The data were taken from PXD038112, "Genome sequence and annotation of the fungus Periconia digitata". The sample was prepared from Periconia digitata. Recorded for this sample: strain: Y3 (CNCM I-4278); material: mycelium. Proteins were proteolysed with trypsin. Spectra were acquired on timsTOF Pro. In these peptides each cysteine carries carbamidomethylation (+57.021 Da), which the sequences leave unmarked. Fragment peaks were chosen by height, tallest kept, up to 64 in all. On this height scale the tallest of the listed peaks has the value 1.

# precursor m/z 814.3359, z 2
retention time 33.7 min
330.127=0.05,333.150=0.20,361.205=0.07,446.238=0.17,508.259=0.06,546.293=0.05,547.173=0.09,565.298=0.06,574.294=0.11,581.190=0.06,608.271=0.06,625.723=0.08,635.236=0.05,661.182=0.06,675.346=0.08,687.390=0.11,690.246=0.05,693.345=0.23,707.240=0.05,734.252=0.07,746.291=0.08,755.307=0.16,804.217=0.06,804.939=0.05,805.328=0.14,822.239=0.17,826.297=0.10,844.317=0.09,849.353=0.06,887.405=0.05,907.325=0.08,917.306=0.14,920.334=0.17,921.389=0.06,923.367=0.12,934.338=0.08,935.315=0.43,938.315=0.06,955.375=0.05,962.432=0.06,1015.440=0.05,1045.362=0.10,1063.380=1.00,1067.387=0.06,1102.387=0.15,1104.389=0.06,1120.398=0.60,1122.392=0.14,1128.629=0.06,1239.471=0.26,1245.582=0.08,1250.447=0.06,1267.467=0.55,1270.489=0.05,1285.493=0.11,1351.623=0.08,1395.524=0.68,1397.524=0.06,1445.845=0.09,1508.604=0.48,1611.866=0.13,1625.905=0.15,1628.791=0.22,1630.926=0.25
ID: EAEGCDCLQGFQIT (confidence 0.99)
Modifications: only the fixed ones
Chemical formula: C66H102N18O26S2
Monoisotopic mass: 1626.6654 Da
Bond coverage: 9 of 13
Protein: Tubulin beta chain (PDIGIT_LOCUS981, A0A9W4XDQ7)
Position in protein: 183-196
Organism: Periconia digitata
Measured neutral mass: 1626.657 Da
Order not fixed by the main ion series: E1-E3, G4-C5, D6-C7
Fragment ions: b3 330.127, y3 361.205, internal LQGF 446.238, b5 547.173, y5 565.298, y6-H2O 675.346, y6 693.345, b7-H2O 804.217, precursor-H2O^2+ 805.328, b7 822.239, a8 907.325, b8-H2O 917.306, b8 935.315, b9-H2O 1045.362, b9 1063.380, b10-H2O 1102.387, b10 1120.398, a11 1239.471, b11-NH3 1250.447, b11 1267.467, b12 1395.524, b13 1508.604